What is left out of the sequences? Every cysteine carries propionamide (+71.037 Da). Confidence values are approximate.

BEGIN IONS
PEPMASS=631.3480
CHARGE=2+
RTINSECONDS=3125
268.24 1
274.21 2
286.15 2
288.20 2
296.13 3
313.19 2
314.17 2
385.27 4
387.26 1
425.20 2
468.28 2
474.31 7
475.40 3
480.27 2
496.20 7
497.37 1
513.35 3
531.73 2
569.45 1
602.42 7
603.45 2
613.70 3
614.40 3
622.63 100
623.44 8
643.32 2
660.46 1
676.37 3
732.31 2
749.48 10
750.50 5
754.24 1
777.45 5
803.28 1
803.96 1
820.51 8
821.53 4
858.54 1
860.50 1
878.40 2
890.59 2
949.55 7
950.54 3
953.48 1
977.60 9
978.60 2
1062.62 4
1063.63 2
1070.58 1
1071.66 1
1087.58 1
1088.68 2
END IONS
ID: QAIEAFQSLVR - 99%
Modified residues: none; Theoretical neutral mass: 1260.6826 Da; Intensity explained: 71%; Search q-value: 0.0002; Stretches of unproven order: Q1-A2, S8-L9
Peak identities: 622.63: p-H2O^2+; 749.48: y6; 820.51: y7; 949.55: y8; 474.31: y4; 496.20: b5-NH3; 602.42: y5; 750.50: y6 13C; 1062.62: y9; 821.53: y7 13C; 296.13: b3-NH3; 950.54: y8 13C; 513.35: b5; 643.32: b6-NH3; 1063.63: y9 13C; 425.20: b4-NH3; 313.19: b3; 274.21: y2; 603.45: y5 13C; 1087.58: b10; 497.37: b5-NH3 13C

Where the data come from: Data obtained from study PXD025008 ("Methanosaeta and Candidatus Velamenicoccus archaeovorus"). Sample details: run type: fraction series; organism: Methanosaeta and Candidatus Velamenicoccus archaeovorus (enrichment culture); material: cells; medium: methanogenic medium with limonene as carbon source; extract: 10 000 S pellet (10kS cells); fraction: gel slice 04. The sample was digested using trypsin. Measured on LTQ Orbitrap Velos (CID). Fragment masses are of low resolution, good to about 0.5 m/z.